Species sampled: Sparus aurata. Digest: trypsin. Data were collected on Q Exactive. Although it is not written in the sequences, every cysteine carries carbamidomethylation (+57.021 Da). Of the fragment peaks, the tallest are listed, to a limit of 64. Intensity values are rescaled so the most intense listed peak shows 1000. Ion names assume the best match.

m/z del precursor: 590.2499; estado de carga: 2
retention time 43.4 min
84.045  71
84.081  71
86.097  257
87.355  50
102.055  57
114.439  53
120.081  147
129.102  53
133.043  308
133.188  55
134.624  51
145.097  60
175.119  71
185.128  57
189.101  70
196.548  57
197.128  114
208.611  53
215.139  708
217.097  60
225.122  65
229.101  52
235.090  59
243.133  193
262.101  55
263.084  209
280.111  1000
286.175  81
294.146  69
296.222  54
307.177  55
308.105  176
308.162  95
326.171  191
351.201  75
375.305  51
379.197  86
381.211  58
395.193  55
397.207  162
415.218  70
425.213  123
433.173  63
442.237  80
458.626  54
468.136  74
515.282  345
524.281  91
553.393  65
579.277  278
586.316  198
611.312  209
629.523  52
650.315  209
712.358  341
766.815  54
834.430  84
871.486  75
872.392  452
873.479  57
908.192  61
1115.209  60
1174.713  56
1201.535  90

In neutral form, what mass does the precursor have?
1178.485 Da, where the mass equals 2 times (m/z − 1.00728).

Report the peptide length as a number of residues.
A total of 9 residues.

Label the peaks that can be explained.
y1 +R 175.119
y3 +YS 425.213
y4 +V 524.281
y5 +S 611.312
y6 +T 712.358
y7 +C 872.392
b2 +CF 308.105
b3 +C 468.136
a1 133.043
a2 280.111
imm(F) 120.081

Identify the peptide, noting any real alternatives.
CFCTSVYSR (confidence 99%)
Likely interfering peptide: EITALAPSTM(ox)K/2 at m/z 589.31, with b2 243.133, y2 294.146, y3 395.193, b4 415.218, y5 579.277, y6 650.315